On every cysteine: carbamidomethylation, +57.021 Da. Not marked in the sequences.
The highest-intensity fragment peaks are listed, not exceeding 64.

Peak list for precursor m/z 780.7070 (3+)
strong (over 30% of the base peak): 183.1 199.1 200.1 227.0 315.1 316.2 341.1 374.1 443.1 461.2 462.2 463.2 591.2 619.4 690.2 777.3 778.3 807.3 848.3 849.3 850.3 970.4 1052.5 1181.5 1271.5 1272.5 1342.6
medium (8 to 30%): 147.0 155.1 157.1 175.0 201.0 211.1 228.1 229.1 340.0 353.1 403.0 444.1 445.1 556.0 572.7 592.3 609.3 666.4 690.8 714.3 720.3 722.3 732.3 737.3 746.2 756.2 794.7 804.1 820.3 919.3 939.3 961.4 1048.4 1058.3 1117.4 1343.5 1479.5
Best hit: GDMSQTEAVPEFSLASVEFPAK (secure, 99%)
Modifications: none
Molecular formula: C103H158N24O36S
Mass error: +0.0 ppm
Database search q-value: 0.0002
Measured neutral mass: 2339.099 Da
Residues whose order the peaks leave open: G1-A8, P10-F12, S16-V17, P20-A21
Ion assignments:
y1 147.0
y2-H2O 200.1
y3 315.1
y4 462.2
y5 591.2
y6 or b13 2+ 690.2
y7 777.3
b8 820.3
y8 848.3
y8 13C 849.3
b9 919.3
y9 961.4
y10 1048.4

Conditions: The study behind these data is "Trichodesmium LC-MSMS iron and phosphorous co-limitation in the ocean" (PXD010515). The sample is from Trichodesmium erythraeum IMS101. Experimental condition: strain: IMS101. Digestion enzyme: trypsin. Spectrometer: Orbitrap Fusion. Fragments were measured at unit resolution, so match them within 0.5 m/z.